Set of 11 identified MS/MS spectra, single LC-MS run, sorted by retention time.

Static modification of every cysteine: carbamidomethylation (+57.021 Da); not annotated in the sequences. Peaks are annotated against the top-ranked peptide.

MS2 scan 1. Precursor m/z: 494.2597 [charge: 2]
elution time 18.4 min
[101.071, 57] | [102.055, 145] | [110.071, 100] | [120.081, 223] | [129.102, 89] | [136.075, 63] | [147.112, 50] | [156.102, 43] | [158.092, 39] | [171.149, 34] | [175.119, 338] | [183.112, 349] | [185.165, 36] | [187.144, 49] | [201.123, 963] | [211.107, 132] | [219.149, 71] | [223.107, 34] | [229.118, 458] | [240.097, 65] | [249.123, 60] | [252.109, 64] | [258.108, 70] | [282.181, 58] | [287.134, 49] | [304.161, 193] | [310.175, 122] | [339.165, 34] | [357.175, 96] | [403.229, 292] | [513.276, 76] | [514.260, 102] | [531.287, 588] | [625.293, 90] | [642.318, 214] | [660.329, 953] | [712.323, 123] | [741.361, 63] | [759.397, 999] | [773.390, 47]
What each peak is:
101.071	Imm-Q
102.055	a1
158.092	y1-NH3
175.119	y1
201.123	a2
211.107	b2-H2O
229.118	b2
240.097	int. EQ-H2O
258.108	int. EQ
287.134	y2-NH3
304.161	y2
310.175	b3-H2O
339.165	int. VEQ-H2O
357.175	int. VEQ
403.229	y3
513.276	y4-H2O
514.260	y4-NH3
531.287	y4
642.318	y5-H2O
660.329	y5
759.397	y6
Assignment: EVVEQVER (almost certain, 99%)

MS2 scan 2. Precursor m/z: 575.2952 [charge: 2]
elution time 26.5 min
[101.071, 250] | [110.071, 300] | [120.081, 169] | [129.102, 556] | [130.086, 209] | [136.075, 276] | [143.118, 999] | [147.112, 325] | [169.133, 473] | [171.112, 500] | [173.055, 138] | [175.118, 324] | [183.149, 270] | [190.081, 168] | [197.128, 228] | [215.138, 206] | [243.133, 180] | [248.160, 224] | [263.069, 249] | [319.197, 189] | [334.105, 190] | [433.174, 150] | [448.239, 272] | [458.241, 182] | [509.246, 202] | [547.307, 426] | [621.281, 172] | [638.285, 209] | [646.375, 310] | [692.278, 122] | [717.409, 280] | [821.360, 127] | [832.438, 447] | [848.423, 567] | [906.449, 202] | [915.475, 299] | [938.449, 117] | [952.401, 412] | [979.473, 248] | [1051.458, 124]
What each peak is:
129.102	y1-H2O
130.086	y1-NH3
143.118	a2
147.112	y1
171.112	b2
248.160	y2
263.069	int. M(ox)D
319.197	y3
334.105	int. M(ox)DA
433.174	b4
448.239	y4
547.307	y5
646.375	y6
717.409	y7
832.438	y8
915.475	y9-CH4SO
979.473	y9
Assignment: AVM(ox)DAVVEATK (almost certain, 99%)

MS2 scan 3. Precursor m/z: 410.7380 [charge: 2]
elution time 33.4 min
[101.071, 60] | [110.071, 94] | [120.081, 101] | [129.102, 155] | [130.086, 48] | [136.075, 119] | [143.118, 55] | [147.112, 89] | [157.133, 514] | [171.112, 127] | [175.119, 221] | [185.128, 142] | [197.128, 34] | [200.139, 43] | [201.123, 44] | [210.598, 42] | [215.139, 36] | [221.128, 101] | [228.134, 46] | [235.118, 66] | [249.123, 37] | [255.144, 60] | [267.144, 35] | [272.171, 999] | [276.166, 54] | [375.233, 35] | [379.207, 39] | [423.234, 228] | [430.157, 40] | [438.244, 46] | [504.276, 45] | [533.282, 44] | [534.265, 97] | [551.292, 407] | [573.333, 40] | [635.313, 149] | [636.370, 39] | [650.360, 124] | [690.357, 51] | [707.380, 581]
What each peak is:
101.071	Imm-Q
120.081	Imm-F
143.118	a2
171.112	b2
175.119	y1
200.139	int. VQ-CO
221.128	int. FT-CO
228.134	int. VQ
249.123	int. FT
267.144	y4-H2O++
276.166	y2
423.234	y3
533.282	y4-H2O
534.265	y4-NH3
551.292	y4
650.360	y5
690.357	y6-NH3
707.380	y6
Assignment: LGVQFTR (almost certain, 99%)

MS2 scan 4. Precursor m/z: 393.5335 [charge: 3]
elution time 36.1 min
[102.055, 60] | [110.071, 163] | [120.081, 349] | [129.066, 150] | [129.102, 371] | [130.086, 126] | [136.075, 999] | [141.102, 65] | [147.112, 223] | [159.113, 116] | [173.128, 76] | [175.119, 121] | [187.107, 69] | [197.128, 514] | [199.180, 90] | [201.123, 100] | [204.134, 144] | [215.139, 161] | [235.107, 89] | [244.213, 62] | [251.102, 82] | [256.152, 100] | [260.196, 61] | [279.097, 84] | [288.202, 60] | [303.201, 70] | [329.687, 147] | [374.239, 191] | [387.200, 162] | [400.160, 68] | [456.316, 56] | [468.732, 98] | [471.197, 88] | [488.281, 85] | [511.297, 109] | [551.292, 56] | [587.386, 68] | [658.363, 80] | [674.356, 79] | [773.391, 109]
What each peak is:
102.055	a1
110.071	Imm-H
120.081	Imm-F
129.102	y1-H2O
130.086	y1-NH3
136.075	Imm-Y
147.112	y1
187.107	y2-NH3
204.134	y2
215.139	a2
251.102	int. YD-CO
256.152	y5++
279.097	int. YD
303.201	y3
329.687	y6++
374.239	y4
387.200	y7++
400.160	int. DFH
468.732	y8++
471.197	int. DFHA
511.297	y5
658.363	y6
773.391	y7
Assignment: EIYDFHAVGK (almost certain, 99%)

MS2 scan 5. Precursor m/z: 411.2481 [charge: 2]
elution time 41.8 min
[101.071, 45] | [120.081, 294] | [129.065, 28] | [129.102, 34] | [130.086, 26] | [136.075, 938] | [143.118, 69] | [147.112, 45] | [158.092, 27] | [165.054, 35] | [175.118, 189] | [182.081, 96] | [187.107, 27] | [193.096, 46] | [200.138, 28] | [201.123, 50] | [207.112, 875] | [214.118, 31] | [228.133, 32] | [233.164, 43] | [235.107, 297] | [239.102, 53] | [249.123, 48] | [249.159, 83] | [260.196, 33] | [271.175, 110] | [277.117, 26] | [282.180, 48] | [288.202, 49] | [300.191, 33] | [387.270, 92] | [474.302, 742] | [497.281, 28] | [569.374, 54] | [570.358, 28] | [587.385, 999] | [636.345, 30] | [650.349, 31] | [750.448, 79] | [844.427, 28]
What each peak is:
136.075	Imm-Y
158.092	y1-NH3
175.118	y1
187.107	int. SV
201.123	int. LS
207.112	a2
235.107	b2
271.175	y2-NH3
282.180	int. LSV-H2O
288.202	y2
300.191	int. LSV
387.270	y3
474.302	y4
569.374	y5-H2O
570.358	y5-NH3
587.385	y5
750.448	y6
Assignment: AYLSVLR (almost certain, 99%)

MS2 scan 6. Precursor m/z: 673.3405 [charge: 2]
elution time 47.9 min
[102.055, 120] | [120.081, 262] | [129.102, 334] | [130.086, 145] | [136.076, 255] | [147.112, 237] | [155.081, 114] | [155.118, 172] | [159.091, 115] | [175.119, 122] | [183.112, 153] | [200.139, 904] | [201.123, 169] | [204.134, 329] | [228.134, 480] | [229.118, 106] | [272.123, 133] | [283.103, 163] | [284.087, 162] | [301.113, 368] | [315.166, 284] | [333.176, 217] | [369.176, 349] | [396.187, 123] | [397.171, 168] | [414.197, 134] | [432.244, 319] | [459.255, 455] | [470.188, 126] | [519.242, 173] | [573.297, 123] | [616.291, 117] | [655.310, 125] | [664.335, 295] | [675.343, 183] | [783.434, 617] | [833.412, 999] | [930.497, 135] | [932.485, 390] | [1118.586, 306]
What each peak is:
102.055	Imm-E
129.102	y1-H2O
130.086	y1-NH3
147.112	y1
159.091	Imm-W
201.123	int. DL-CO
204.134	y2
229.118	int. DL
283.103	b3-H2O
284.087	b3-NH3
301.113	b3
315.166	y3-H2O
333.176	y3
396.187	b4-H2O
397.171	b4-NH3
414.197	b4
432.244	y4
664.335	prec-H2O++
675.343	y6
833.412	y8
932.485	y9
Assignment: QGDLVGTGWVEGK (almost certain, 99%)
Likely interfering peptide: NISTFPLNPGGTK, charge 2, m/z 673.36; its peaks: b2 228.134, y5 459.255, y6 573.297, y8 783.434, y9 930.497, y11 1118.586

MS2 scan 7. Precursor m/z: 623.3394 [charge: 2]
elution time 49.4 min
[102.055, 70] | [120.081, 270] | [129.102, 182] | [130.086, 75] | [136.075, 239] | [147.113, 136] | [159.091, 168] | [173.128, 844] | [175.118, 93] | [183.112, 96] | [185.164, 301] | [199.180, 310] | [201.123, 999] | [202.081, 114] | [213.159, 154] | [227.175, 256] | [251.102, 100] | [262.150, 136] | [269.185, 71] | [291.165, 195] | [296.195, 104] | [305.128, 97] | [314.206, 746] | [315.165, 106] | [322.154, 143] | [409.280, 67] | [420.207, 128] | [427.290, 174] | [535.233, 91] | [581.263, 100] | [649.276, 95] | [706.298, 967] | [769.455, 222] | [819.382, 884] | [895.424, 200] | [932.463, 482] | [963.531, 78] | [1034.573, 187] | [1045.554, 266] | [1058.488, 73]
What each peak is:
102.055	Imm-E
129.102	y1-H2O
130.086	y1-NH3
147.113	y1
173.128	a2
183.112	b2-H2O
199.180	int. IL-CO
201.123	b2
227.175	int. IL
291.165	y3
296.195	b3-H2O
314.206	b3
409.280	b4-H2O
420.207	y4
427.290	b4
535.233	y5
649.276	y6
706.298	y7
819.382	y8
932.463	y9
1045.554	y10
Assignment: SILLLGNDESGK (almost certain, 99%)

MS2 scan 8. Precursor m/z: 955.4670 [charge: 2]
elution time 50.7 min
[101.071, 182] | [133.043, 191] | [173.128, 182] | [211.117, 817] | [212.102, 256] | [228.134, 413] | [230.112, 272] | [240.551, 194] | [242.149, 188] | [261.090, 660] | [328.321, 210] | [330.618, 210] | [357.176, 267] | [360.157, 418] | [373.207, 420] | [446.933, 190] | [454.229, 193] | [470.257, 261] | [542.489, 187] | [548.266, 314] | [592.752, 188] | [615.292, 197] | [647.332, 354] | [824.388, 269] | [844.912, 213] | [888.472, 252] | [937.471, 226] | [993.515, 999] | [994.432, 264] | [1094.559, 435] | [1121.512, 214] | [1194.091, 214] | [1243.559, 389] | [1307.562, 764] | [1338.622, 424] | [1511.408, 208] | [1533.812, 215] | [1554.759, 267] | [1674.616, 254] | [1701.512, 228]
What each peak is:
101.071	Imm-Q
228.134	b2
357.176	b3
993.515	y8
1094.559	y9
1338.622	y11
Assignment: VQESKDETPEFGQFLR (highly likely, 90%)

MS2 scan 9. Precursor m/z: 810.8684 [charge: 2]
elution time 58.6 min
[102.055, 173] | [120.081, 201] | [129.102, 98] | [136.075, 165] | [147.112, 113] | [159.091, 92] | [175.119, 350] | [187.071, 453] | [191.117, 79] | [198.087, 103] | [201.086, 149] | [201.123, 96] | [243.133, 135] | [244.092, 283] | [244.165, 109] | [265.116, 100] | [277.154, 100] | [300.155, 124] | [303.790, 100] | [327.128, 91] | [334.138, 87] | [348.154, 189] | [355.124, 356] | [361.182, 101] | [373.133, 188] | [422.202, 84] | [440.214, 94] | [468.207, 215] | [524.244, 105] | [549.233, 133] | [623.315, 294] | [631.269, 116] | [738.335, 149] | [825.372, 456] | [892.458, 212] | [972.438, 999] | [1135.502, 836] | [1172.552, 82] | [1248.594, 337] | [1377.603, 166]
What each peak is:
102.055	a1
120.081	Imm-F
136.075	Imm-Y
175.119	y1
187.071	b2
243.133	int. EL
244.092	b3
277.154	int. LY
300.155	int. GEL
355.124	b4-H2O
361.182	y3
373.133	b4
468.207	b5-H2O
524.244	y4
623.315	y5
631.269	b6-H2O
738.335	y6
825.372	y7
972.438	y8
1135.502	y9
1248.594	y10
Assignment: EGGELYFSDVYADR (highly likely, 90%)

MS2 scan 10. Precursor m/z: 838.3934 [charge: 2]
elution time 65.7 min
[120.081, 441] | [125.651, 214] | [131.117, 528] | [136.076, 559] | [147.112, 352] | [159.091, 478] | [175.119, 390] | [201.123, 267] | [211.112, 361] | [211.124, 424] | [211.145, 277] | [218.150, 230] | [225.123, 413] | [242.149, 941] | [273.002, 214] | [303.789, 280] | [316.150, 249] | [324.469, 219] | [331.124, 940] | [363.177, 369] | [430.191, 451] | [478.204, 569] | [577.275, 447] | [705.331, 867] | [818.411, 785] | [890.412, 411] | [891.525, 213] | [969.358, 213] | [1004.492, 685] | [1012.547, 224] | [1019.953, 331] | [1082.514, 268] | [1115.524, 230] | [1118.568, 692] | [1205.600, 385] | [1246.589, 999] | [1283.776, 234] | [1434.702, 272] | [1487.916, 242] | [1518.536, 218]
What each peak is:
159.091	Imm-W
175.119	y1
242.149	int. IQ
331.124	b3
363.177	y3
430.191	b4
478.204	y4
577.275	y5
705.331	y6
818.411	y7
1004.492	y8
1115.524	y9-NH3
1246.589	y10
Assignment: TNDVNQWIQVDMGR (almost certain, 99%)

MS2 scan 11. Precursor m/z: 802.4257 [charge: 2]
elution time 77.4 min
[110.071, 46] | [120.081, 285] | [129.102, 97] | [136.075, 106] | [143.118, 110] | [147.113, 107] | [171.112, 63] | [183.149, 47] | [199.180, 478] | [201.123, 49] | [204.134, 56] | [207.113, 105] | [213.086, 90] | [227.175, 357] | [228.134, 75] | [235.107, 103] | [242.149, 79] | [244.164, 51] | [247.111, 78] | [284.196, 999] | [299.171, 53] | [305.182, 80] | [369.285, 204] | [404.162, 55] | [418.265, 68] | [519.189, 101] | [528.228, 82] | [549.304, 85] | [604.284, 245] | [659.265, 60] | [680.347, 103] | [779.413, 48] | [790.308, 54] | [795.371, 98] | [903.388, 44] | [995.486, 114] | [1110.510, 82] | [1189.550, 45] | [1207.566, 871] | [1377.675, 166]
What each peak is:
129.102	y1-H2O
143.118	int. IG-CO
147.113	y1
171.112	int. IG
199.180	a2
201.123	int. SL
204.134	y2
213.086	int. PD
227.175	b2
284.196	b3
305.182	y3
418.265	y4
528.228	int. PDSLD
549.304	y5
604.284	y11++
659.265	int. PDSLDM
680.347	y6
795.371	y7
995.486	y9
1110.510	y10
1189.550	y11-H2O
1207.566	y11
1377.675	y13
Assignment: LIGLPDSLDMMLTGK (almost certain, 99%)

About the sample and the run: The sample material stems from Actinia fragacea. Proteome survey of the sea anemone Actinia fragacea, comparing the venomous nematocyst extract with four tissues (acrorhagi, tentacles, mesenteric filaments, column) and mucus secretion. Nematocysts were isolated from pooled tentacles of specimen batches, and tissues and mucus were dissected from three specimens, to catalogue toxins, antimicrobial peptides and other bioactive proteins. Recorded for this sample: material: nematocysts; extract: SDT buffer protein extract, trypsin digest. Protease used: trypsin. Instrument | Q Exactive HF.